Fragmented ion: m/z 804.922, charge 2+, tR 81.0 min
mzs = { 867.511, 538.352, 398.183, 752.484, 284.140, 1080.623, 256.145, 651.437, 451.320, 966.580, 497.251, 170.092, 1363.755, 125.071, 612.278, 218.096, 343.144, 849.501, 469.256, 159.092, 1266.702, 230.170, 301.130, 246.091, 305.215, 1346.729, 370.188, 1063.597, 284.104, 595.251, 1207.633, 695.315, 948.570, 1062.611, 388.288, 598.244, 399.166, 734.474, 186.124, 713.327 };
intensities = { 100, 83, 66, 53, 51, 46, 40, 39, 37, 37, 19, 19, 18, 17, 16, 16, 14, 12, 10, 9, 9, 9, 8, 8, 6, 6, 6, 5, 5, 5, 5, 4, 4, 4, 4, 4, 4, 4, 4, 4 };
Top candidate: NMPWNVDTLSK[TMTpro] (0.99)
Theoretical neutral mass: 1607.8302 Da | Bonds covered: 9 of 10 | Protein: Hsp90 co-chaperone Cdc37 (Cdc37, Q63692) | Location: 112-122 | Species: Rattus norvegicus | Neutral mass: 1607.829 Da
Assigned peaks: 159.092 immonium W; 218.096 a2; 246.091 b2; 256.145 internal-PW-28; 284.140 internal-PW; 301.130 internal-WN; 305.215 whole tag; 343.144 b3; 398.183 internal-PWN; 451.320 y1; 497.251 internal-PWNV; 538.352 y2; 612.278 internal-PWNVD; 651.437 y3; 713.327 internal-PWNVDT; 734.474 y4-18; 752.484 y4; 849.501 y5-18; 867.511 y5; 948.570 y6-18; 966.580 y6; 1062.611 y7-18; 1063.597 y7-17; 1080.623 y7; 1266.702 y8; 1346.729 y9-17; 1363.755 y9

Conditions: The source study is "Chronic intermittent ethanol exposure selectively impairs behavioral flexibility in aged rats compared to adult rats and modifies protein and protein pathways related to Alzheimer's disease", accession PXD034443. Taxon: Rattus norvegicus. Recorded for this sample: material: hippocampus; time: young adult (8 weeks old at start); tmt mix: ethanol gavage and water gavage rats; fraction: 1. Enzyme used for proteolysis: trypsin. Spectrometer: Q Exactive HF.